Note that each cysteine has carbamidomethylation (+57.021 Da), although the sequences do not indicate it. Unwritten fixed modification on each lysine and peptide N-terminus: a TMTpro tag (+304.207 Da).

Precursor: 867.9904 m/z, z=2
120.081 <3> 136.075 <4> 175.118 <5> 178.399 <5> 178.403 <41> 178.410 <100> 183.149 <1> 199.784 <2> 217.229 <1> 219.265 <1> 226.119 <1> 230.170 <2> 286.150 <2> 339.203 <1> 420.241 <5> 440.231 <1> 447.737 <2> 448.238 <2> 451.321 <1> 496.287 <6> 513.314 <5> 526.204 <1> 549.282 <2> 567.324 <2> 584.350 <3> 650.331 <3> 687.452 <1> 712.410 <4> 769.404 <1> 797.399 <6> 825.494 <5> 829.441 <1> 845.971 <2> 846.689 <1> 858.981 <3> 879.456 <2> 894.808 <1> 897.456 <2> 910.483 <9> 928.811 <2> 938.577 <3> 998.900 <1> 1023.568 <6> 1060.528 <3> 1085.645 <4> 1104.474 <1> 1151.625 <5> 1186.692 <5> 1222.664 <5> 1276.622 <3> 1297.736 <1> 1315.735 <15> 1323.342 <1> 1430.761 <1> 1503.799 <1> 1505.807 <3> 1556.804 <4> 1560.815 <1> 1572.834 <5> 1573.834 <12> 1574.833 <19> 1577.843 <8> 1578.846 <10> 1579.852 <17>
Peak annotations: {"y1": 175.118, "y4": 513.314, "y5": 584.350, "y6": 712.410, "y7": 825.494, "y8": 938.577, "y9": 1085.645, "y10": 1186.692, "y11": 1315.735, "b1": 420.241, "b2": 549.282, "b3": 650.331, "b4": 797.399, "b5": 910.483, "b6": 1023.568, "b7": 1151.625, "b8": 1222.664, "y2-NH3": 286.150, "y4-NH3": 496.287, "y5-NH3": 567.324, "y11-H2O": 1297.736, "a4": 769.404, "prec-H2O^2+": 858.981, "int. PLQ": 339.203, "imm. F": 120.081}
Call: DETFLLQAPLQR
P(correct): 99%
Alternatives: none in contention
Precursor error: +1.5 ppm
Explained intensity: 29%
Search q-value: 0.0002
Order not shown by the fragments: P9-Q11

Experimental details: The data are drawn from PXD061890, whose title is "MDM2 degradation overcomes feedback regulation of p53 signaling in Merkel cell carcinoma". Source organism: Homo sapiens. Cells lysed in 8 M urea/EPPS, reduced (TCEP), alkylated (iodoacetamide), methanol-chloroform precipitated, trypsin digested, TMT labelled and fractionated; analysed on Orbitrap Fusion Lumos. Proteolysis: trypsin. The peptide ions were fragmented by HCD; the mass spectrometer was Orbitrap Fusion Lumos.